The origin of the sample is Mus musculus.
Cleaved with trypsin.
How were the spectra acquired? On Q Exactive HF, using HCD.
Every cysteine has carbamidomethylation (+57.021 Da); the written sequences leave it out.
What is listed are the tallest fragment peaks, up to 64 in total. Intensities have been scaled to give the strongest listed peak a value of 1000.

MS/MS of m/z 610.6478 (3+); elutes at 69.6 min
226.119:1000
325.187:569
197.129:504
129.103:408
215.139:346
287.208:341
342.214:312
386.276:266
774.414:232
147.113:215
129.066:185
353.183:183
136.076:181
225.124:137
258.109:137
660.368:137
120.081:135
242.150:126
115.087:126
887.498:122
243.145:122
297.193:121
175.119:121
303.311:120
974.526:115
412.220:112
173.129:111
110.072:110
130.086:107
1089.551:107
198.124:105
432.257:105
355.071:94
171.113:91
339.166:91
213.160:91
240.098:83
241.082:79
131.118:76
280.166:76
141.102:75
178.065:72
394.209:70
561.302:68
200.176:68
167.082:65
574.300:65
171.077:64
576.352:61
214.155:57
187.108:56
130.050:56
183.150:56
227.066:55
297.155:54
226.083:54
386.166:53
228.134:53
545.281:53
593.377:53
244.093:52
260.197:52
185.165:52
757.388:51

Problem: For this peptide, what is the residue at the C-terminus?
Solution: K, lysine.

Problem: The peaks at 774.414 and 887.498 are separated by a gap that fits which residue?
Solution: The residue mass of leucine or isoleucine (L/I) is 113.084, which matches the gap of 113.084.

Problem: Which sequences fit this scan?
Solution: ELQELQDSLNVEREK (confidence 98%)

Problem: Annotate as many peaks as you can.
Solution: 147.113 is y1; 432.257 is y3; 561.302 is y4; 660.368 is y5; 774.414 is y6; 887.498 is y7; 974.526 is y8; 1089.551 is y9; 545.281 is y9(2+); 129.103 is y1-H2O; 130.086 is y1-NH3; 757.388 is y6-NH3; 225.124 is b2-H2O; 353.183 is b3-H2O; 215.139 is a2

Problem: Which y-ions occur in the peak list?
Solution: y1, y3, y4, y5, y6, y7, y8 and y9.

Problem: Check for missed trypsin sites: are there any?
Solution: Cleavage did not occur after R13; the total is 1.

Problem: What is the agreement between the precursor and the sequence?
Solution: Calc. m/z 610.6462, error +2.7 ppm.

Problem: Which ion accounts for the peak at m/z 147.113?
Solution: m/z 147.113 is identified as y1, representing the last residue (K), charge 1+.